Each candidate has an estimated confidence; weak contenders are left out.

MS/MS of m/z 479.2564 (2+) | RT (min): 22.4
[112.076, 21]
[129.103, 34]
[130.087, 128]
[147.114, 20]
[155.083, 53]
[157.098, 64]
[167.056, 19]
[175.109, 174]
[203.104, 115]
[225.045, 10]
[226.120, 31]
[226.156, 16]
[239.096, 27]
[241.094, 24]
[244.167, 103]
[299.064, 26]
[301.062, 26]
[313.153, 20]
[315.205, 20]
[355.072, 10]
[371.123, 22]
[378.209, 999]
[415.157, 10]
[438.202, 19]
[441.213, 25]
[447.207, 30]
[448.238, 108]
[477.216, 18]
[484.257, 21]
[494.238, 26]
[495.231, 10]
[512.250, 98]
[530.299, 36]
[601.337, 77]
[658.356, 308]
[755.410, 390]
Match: TTPGASQAPK
Conf.: firm
PTMs: none
Monoisotopic mass: 956.4927 Da
Cleavages seen: 7 of 9
Taxon: Homo sapiens
Labelled peaks:
378.209 y8++
755.410 y8
658.356 y7
175.109 a2
130.087 y1-NH3
203.104 b2
244.167 y2
512.250 internal PGASQA
601.337 y6
155.083 internal PG
530.299 y5
129.103 y1-H2O
226.120 internal PGA
441.213 internal PGASQ
147.114 y1
313.153 internal PGAS
315.205 y3
226.156 y2-H2O

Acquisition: The sample was taken from Homo sapiens. Fragmentation: HCD.